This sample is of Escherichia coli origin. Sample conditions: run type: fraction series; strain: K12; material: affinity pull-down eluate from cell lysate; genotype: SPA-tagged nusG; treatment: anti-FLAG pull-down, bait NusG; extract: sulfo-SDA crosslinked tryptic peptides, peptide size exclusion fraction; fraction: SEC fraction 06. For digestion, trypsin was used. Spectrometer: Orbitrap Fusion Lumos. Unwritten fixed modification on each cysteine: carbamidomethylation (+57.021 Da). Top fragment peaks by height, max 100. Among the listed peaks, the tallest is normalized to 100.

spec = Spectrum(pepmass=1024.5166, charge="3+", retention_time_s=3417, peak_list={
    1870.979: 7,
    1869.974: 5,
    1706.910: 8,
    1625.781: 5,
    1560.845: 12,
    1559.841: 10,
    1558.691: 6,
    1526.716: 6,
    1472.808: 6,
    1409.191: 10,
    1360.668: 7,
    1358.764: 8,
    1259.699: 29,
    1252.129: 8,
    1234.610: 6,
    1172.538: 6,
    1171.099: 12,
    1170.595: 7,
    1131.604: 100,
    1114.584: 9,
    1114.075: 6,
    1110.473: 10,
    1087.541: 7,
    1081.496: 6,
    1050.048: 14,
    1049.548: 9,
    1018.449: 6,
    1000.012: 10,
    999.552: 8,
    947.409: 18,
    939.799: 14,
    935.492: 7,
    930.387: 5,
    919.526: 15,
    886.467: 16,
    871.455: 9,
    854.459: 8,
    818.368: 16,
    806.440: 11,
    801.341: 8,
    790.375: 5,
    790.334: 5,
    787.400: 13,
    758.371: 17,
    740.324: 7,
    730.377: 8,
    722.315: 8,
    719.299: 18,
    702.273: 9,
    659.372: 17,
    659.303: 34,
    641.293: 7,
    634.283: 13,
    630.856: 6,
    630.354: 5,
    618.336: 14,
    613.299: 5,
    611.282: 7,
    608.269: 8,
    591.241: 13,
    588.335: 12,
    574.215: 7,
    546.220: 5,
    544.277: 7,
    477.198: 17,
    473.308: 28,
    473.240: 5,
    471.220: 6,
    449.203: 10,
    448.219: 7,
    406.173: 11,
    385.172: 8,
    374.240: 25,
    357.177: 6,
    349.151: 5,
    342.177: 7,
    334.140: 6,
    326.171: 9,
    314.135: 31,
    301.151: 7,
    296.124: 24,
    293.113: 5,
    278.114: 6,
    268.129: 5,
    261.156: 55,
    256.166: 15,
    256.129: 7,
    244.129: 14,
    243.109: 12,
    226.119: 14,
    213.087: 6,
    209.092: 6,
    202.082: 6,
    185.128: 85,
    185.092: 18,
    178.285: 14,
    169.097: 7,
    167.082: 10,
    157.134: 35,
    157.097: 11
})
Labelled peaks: 157.10: PS-CO internal, 157.13: a2, 167.08: PS-H2O internal, 169.10: AP internal, 185.09: PS internal, 185.13: b2, 202.08: SN internal, 213.09: PD internal, 243.11: NQ internal, 244.13: y2-NH3, 256.13: APS internal, 256.17: b3, 261.16: y2, 278.11: YN internal, 293.11: EY internal, 296.12: PSE-H2O internal, 301.15: SNV internal, 314.14: PSE internal, 326.17: PDL internal, 334.14: FAD internal, 342.18: NQV internal, 349.15: FSN internal, 357.18: QVE internal, 374.24: y3, 385.17: APSE internal, 406.17: YNQ internal, 448.22: FSNV internal, 471.22: NQVE internal, 473.24: PDLF internal, 473.31: y4, 477.20: PSEY internal, 544.28: PDLFA internal, 588.34: y5, 591.24: PSEYN internal, 630.35: y11 2+, 630.86: y11 2+ isotope, 659.30: PDLFAD internal, 659.37: y6, 719.30: PSEYNQ internal, 806.44: y7, 919.53: y8, 935.49: y16 2+, 1000.01: y17 2+, 1049.55: y18 2+, 1050.05: y18 2+ isotope, 1114.58: y10-NH3, 1131.60: y10, 1170.60: y20 2+, 1171.10: y20 2+ isotope, 1252.13: y21 2+, 1259.70: y11, 1358.76: y12, 1472.81: y13, 1559.84: y14, 1560.85: y14 isotope, 1706.91: y15, 1869.97: y16, 1870.98: y16 isotope
Sequences that fit:
1. LAAPSEYNQVEYFSNVKPDLFADVINK [high]
Formula: C141H211N33O44
Theoretical neutral mass: 3070.5288 Da
Mass error: -0.3 ppm
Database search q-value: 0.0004
Source protein: Cytochrome bo(3) ubiquinol oxidase subunit 2 (cyoA, P0ABJ1)
Protein positions: 254-280